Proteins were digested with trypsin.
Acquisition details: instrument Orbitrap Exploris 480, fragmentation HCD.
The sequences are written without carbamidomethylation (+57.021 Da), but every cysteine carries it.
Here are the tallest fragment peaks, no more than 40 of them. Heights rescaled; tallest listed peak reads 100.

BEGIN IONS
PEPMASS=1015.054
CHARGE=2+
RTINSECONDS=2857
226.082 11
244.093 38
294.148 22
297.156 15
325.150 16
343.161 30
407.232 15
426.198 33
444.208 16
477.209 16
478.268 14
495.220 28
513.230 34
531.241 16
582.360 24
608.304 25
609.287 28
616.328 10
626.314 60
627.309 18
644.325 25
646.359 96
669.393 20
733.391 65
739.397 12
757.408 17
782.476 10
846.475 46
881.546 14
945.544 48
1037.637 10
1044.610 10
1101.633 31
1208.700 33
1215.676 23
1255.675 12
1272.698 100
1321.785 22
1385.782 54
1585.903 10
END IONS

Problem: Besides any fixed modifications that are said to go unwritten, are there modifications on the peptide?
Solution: Yes, it carries oxidation on M19.

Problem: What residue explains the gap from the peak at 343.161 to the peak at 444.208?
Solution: Between the peaks lies a gap of 101.047, matching threonine (T), for which the residue mass is 101.048.

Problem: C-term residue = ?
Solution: K = lysine.

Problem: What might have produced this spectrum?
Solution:
- ENVTSIIGNGVVLSPAALM(ox)K: secure, 99%

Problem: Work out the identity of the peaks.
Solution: y2 at 294.148; y3 at 407.232; y4 at 478.268; y6 at 646.359; y7 at 733.391; y8 at 846.475; y9 at 945.544; y10 at 1044.610; y11 at 1101.633; y12 at 1215.676; y13 at 1272.698; y14 at 1385.782; y16 at 1585.903; b2 at 244.093; b3 at 343.161; b4 at 444.208; b5 at 531.241; b6 at 644.325; b7 at 757.408; y6-CH4SO at 582.360; y7-CH4SO at 669.393; y8-CH4SO at 782.476; y9-CH4SO at 881.546; y11-CH4SO at 1037.637; y13-CH4SO at 1208.700; y13-NH3 at 1255.675; y14-CH4SO at 1321.785; b2-H2O at 226.082; b3-H2O at 325.150; b4-H2O at 426.198; b5-H2O at 513.230; b6-H2O at 626.314; b7-H2O at 739.397; a6 at 616.328

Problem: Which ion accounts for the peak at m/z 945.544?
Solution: mz=945.544; ion=y9; description=the last 9 residues (VLSPAALMK), charge 1+

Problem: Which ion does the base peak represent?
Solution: m/z 1272.698 is assigned as y13, that is, the last 13 residues (GNGVVLSPAALMK), charge 1+.